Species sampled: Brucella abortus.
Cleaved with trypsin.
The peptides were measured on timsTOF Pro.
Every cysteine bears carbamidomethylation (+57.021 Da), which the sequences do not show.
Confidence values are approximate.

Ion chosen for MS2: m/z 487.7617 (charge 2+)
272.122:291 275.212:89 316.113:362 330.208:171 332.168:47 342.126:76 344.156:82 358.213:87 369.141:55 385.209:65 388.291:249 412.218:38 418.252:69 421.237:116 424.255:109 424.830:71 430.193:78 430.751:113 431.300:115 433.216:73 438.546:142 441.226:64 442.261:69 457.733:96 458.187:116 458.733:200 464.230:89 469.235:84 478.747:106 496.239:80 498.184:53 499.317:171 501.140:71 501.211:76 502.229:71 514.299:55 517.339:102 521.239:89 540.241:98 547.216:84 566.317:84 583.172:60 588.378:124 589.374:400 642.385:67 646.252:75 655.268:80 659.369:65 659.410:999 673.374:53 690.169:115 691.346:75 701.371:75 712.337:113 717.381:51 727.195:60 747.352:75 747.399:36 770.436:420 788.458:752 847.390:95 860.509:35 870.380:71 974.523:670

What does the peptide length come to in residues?
The peptide is 9 residues long.

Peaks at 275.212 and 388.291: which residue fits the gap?
The spacing comes out at 113.079. That corresponds to leucine or isoleucine (L/I), residue mass 113.084.

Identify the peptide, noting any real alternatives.
#1 DAEAAELKK | 99%

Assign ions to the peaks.
y2 at 275.212; y3 at 388.291; y4 at 517.339; y5 at 588.378; y6 at 659.410; y6^2 at 330.208; y7 at 788.458; b3 at 316.113; b5 at 458.187; y4-18 at 499.317; y6-17 at 642.385; y7-18 at 770.436; y8-18^2 at 421.237; b4-18 at 369.141; a5 at 430.193; p-18^2 at 478.747; p at 974.523; internal AEA at 272.122; internal AAEL at 385.209

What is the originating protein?
P-type Cu(+) transporter (BruAb1_0215, Q57FG0), residues 94 to 102.

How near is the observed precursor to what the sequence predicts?
m/z calculated: 487.7613. Resulting error: +0.8 ppm.

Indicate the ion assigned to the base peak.
You are looking at y6 at m/z 659.410, which corresponds to the last 6 residues (AAELKK), charge 1+.

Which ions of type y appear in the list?
y2, y3, y4, y5, y6 and y7.